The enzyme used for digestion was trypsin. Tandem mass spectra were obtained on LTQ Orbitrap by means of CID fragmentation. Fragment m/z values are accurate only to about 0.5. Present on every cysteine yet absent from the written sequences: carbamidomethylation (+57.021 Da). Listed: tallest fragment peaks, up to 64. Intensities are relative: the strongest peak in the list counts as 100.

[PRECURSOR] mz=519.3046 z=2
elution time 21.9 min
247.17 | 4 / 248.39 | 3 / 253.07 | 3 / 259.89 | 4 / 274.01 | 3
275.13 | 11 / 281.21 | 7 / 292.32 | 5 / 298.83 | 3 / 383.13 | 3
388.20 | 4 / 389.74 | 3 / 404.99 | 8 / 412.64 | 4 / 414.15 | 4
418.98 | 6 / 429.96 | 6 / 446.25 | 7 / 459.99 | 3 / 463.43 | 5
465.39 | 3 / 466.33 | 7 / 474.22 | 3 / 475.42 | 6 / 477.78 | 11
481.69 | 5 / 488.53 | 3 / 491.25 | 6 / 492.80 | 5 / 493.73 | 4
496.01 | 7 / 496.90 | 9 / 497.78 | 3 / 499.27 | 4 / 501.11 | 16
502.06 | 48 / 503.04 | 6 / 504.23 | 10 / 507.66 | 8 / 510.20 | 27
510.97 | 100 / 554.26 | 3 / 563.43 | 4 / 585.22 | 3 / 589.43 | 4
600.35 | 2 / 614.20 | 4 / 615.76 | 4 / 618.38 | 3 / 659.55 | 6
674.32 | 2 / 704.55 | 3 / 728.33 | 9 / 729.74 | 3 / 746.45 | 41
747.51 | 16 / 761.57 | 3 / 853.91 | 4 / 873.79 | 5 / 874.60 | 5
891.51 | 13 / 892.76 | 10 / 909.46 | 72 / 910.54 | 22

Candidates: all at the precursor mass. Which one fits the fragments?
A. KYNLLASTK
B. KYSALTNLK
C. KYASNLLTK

B, i.e. KYSALTNLK. The counts of b and y ions that match are 7 for A, 10 for B and 7 for C.

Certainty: firm
Fragment matches: y4 (475.42), y6 (659.55), y7 (746.45), y8 (909.46), b2 (292.32), b5 (563.43), b8 (891.51), y7-H2O (728.33), b2-NH3 (275.13), p-H2O²⁺ (510.20), y7 M+1 (747.51), y8 M+1 (910.54)